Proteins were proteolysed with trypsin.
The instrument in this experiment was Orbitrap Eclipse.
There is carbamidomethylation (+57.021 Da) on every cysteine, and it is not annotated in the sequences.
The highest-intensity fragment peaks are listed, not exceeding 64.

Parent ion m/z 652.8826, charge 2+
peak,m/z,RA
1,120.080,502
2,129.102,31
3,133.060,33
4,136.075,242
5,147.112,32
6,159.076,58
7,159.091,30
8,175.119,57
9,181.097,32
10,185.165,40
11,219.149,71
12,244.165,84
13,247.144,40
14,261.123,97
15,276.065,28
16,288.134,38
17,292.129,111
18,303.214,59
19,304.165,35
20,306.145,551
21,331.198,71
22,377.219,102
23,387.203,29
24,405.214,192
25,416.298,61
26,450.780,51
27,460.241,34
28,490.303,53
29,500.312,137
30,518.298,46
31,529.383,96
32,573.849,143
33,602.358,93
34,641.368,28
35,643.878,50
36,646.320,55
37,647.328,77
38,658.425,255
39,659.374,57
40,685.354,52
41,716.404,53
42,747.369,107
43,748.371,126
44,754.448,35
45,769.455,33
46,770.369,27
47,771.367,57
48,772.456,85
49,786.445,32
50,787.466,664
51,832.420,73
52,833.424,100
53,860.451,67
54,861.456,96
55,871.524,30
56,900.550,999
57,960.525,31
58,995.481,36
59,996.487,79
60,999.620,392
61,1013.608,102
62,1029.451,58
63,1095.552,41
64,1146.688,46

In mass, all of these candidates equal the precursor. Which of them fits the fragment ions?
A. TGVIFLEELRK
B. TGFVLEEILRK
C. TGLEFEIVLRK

Option B.

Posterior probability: 0.99
Interpreted peaks:
900.550 y_7
787.466 y_6
306.145 b_3
120.080 imm. F
999.620 y_8
658.425 y_5
405.214 b_4
573.849 y_9^2+
500.312 y_8^2+
377.219 a_4
529.383 y_4
602.358 y_10^2+
219.149 internal FV-CO
416.298 y_3
303.214 y_2
159.076 b_2
490.303 a_5
450.780 y_7^2+
643.878 prec-H2O^2+
518.298 b_5
1146.688 y_9
247.144 internal FV
288.134 b_3-H2O
304.165 internal GFV
769.455 y_6-H2O
147.112 y_1
129.102 y_1-H2O
387.203 b_4-H2O
Another precursor seems to contribute: KAQVEEFYVITWESPK/3 at m/z 652.00, with y_2 244.165, y_3 331.198, y_4 460.241, y_5 646.320, b_6 685.354, y_6 747.369, b_7 832.420, y_7 860.451, b_8 995.481